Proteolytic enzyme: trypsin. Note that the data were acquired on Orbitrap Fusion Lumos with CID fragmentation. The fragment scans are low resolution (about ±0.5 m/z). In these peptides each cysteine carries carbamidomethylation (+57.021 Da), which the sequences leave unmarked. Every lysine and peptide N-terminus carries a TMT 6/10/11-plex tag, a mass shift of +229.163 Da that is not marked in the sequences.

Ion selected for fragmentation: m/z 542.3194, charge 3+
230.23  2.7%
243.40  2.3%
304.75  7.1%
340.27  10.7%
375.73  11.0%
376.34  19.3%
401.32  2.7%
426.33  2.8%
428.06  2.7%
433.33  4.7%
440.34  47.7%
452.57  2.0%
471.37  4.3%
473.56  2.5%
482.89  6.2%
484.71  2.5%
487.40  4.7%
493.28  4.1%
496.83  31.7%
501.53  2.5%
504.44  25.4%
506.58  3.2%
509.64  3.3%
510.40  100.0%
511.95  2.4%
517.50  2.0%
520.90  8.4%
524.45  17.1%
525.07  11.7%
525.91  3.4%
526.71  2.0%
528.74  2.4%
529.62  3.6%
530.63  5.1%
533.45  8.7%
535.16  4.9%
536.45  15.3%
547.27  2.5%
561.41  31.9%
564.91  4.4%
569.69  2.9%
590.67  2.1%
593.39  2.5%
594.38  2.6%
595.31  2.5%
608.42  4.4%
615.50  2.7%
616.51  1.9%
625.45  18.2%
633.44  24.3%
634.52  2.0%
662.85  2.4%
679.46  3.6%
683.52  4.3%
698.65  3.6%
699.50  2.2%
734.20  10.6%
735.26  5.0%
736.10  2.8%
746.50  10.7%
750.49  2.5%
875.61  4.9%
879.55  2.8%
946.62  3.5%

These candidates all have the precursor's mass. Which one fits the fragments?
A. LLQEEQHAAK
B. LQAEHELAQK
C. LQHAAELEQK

The answer is C. b and y ions matched to peaks: 3 for A, 6 for B and 20 for C.

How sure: near certain
Peak assignments:
340.27 b4(2+)
375.73 b5(2+)
376.34 y1
440.34 b6(2+)
471.37 b2
487.40 y2-17
496.83 b7(2+)
504.44 y2
536.45 precursor-18(3+)
561.41 b8(2+)
608.42 b3
625.45 b9(2+)
633.44 y3
634.52 y3 M+1
679.46 b4
746.50 y4
750.49 b5
875.61 y5
879.55 b6
946.62 y6